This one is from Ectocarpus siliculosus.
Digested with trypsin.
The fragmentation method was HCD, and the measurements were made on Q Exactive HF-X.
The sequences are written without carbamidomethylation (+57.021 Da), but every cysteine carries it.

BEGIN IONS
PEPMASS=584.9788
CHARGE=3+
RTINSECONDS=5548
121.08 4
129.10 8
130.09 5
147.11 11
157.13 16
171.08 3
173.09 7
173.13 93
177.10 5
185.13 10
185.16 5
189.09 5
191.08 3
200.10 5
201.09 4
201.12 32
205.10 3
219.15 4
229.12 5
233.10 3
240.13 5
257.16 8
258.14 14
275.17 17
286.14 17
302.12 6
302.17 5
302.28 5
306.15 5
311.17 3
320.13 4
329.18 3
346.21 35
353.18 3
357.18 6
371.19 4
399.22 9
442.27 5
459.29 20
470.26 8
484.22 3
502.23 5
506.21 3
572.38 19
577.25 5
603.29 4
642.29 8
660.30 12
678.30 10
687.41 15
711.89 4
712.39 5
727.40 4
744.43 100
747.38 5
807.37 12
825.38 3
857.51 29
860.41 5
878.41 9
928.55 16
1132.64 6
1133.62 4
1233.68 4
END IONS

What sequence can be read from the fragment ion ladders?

The neutral mass is 1751.915 Da for the 3+ precursor at m/z 584.9788.

y series, read from the C-terminus, beginning at water plus a proton (19.018):
y1 147.11: +128.09 = K
y2 275.17: +128.06 = Q
y3 346.21: +71.04 = A
y4 459.29: +113.08 = L/I
y5 572.38: +113.09 = L/I
y6 687.41: +115.03 = D
y7 744.43: +57.02 = G
y8 857.51: +113.08 = L/I
y9 928.55: +71.04 = A
y11 1132.64: +204.09 = a gap that may be F + G (this step gives no order)
y12 1233.68: +101.04 = T
Mass difference, last y ion to MH+: 519.24 = a gap that this step does not resolve

Here is the b series, read from the N-terminus and starting from a proton (1.007):
b2 201.12: +200.11 = a gap that may be L/I + S, or T + V (this step gives no order)
b3 302.17: +101.05 = T
b ion 825.38: +523.21 = a gap that this step does not resolve

Across the two ladders, b 302.17 to the complement of y 1233.68: 218.08 = a gap that may be A + M(+15.99), or M + S (this step gives no order)

These steps get as far as [gap 200.11]T[gap 218.08]T[gap 204.09]ALGDLLAQK, leaving the gaps open. Leu and Ile weigh the same, so both are written L.

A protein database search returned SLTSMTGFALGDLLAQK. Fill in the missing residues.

SL weighs 200.116, for the gap of 200.11.
SM weighs 218.073, for the gap of 218.08.
GF weighs 204.090, for the gap of 204.09.
Whole peptide: calculated 1751.913 Da, measured 1751.915.

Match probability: 0.99
Peaks accounted for: y1-H2O at 129.10; y1-NH3 at 130.09; y1 at 147.11; internal-AL-CO at 157.13; internal-TS-H2O at 171.08; a2 at 173.13; internal-GF-CO at 177.10; internal-AL at 185.13; internal-TS at 189.09; internal-AQ at 200.10; b2 at 201.12; internal-GF at 205.10; internal-DL at 229.12; internal-MT at 233.10; y2-H2O at 257.16; y2-NH3 at 258.14; y2 at 275.17; internal-LGD at 286.14; internal-TSM-H2O at 302.12; b3 at 302.17; internal-TGF at 306.15; internal-TSM at 320.13; y3-NH3 at 329.18; y3 at 346.21; internal-ALGD at 357.18; b4-H2O at 371.19; internal-LGDL at 399.22; y4 at 459.29; b5-H2O at 502.23; y5 at 572.38; b7-H2O at 660.30; y6 at 687.41; y7-NH3 at 727.40; y7 at 744.43; b8-H2O at 807.37; b8 at 825.38; y8 at 857.51; b9-H2O at 878.41; y9 at 928.55; y11 at 1132.64; y12 at 1233.68